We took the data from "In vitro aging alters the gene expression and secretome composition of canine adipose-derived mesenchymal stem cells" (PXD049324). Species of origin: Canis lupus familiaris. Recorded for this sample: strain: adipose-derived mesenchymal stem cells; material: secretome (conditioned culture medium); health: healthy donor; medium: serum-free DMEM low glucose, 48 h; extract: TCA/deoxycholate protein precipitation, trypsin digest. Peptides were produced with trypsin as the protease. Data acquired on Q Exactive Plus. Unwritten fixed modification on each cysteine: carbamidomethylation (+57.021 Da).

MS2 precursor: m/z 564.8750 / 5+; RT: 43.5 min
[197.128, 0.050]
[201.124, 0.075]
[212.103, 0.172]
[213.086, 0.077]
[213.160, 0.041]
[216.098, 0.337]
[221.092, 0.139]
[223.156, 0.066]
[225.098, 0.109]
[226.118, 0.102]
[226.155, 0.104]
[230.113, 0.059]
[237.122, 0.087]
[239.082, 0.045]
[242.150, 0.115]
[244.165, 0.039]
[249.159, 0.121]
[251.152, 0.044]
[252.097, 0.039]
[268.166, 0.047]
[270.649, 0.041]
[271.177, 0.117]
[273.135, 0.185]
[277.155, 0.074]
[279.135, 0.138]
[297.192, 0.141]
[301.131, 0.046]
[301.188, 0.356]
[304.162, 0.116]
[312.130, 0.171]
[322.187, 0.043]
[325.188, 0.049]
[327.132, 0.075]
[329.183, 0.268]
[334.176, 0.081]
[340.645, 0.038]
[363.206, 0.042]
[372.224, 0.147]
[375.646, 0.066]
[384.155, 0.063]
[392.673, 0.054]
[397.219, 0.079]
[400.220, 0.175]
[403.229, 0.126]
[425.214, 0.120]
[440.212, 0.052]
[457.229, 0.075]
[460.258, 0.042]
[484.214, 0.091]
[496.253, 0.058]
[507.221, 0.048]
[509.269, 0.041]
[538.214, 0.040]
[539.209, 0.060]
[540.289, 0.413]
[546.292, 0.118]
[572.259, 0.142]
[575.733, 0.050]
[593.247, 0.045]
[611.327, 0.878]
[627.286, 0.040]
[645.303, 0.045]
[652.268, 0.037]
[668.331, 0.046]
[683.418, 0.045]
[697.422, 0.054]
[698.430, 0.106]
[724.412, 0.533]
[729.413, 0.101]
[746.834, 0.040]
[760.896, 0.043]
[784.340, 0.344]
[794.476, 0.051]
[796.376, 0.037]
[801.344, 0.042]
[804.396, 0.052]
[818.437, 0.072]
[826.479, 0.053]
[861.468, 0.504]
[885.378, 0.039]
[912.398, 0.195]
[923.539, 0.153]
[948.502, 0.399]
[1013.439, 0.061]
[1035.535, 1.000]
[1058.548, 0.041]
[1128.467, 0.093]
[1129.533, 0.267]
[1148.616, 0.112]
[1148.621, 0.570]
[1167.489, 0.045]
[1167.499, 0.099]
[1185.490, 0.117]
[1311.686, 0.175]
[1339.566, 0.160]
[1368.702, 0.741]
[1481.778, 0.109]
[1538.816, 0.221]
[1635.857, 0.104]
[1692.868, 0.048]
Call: NWRDPDQTDGPGLGYLSSHIAHVER
How sure: 0.99
Modified residues: none | Elemental formula: C122H182N38O40 | Calculated mass: 2819.3376 Da | Intensity explained: 65% | Protein: Gelsolin (GSN, A0A8I3P0N3) | Location: 484-508 | Taxon: Canis lupus | Order not shown by the fragments: N1-W2, P5-D6, E24-R25
Identified fragments: 304.162 [y2], 403.229 [y3], 540.289 [y4], 270.649 [y4++], 611.327 [y5], 724.412 [y6], 861.468 [y7], 948.502 [y8], 1035.535 [y9], 1148.616 [y10], 1311.686 [y11], 1368.702 [y12], 1481.778 [y13], 1538.816 [y14], 1635.857 [y15], 818.437 [y15++], 1692.868 [y16], 301.131 [b2], 457.229 [b3], 572.259 [b4], 784.340 [b6], 392.673 [b6++], 912.398 [b7], 1013.439 [b8], 507.221 [b8++], 1128.467 [b9], 1185.490 [b10], 593.247 [b10++], 1339.566 [b12], 509.269 [y9-H2O++], 760.896 [y14-H2O++], 384.155 [b6-NH3++], 1167.489 [b10-H2O], 746.834 [b14-NH3++], 273.135 [a2], 201.124 [LS internal], 212.103 [GPG internal], 213.086 [DP internal], 221.092 [GY internal], 223.156 [HI-CO internal], 225.098 [SH internal], 230.113 [QT internal], 249.159 [YL-CO internal], 251.152 [HI internal], 268.166 [PGL internal], 277.155 [YL internal], 312.130 [SSH internal], 322.187 [HIA internal], 325.188 [GPGL internal], 327.132 [DGPG internal], 334.176 [LGY internal], 425.214 [LSSH internal], 484.214 [RDPD internal]